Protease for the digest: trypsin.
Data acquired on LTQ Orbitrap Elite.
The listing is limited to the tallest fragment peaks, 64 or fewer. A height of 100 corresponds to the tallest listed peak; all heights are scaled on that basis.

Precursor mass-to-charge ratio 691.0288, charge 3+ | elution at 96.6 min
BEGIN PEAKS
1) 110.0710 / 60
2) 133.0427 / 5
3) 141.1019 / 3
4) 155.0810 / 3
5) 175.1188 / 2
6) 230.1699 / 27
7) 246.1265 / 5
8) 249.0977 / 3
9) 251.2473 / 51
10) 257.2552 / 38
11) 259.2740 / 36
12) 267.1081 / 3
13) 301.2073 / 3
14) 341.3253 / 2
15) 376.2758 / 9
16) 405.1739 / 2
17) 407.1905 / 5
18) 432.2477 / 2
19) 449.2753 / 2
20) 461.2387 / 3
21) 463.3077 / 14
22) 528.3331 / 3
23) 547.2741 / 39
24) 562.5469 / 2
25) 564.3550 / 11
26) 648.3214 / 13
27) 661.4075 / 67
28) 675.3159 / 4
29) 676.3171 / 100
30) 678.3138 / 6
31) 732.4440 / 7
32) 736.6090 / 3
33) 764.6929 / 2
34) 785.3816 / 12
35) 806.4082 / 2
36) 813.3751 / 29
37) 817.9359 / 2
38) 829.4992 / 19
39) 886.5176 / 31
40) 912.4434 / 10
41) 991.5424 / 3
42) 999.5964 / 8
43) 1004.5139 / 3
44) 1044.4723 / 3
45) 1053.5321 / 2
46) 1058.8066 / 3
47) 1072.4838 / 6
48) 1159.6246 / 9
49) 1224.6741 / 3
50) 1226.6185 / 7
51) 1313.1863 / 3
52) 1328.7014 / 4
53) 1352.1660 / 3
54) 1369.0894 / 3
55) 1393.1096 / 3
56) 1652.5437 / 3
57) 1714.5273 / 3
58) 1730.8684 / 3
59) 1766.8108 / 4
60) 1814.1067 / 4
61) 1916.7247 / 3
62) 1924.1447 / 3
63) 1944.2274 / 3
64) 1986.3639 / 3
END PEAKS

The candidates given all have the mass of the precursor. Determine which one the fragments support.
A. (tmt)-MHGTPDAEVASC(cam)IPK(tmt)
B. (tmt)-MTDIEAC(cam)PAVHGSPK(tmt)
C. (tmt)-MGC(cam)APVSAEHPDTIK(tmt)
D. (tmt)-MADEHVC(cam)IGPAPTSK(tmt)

Result: D, (tmt)-MADEHVC(cam)IGPAPTSK(tmt).

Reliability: 0.99
Assignments: 110.0710 [immonium H]; 133.0427 [immonium C(cam)]; 155.0810 [GP internal]; 230.1699 [whole tag]; 249.0977 [EH-H2O internal]; 267.1081 [EH internal]; 376.2758 [y1]; 407.1905 [b5²⁺]; 432.2477 [b2]; 463.3077 [y2]; 547.2741 [b3]; 564.3550 [y3]; 648.3214 [a4]; 661.4075 [y4]; 676.3171 [b4]; 732.4440 [y5]; 785.3816 [a5]; 813.3751 [b5]; 829.4992 [y6]; 886.5176 [y7]; 912.4434 [b6]; 999.5964 [y8]; 1044.4723 [a7]; 1072.4838 [b7]; 1159.6246 [y9]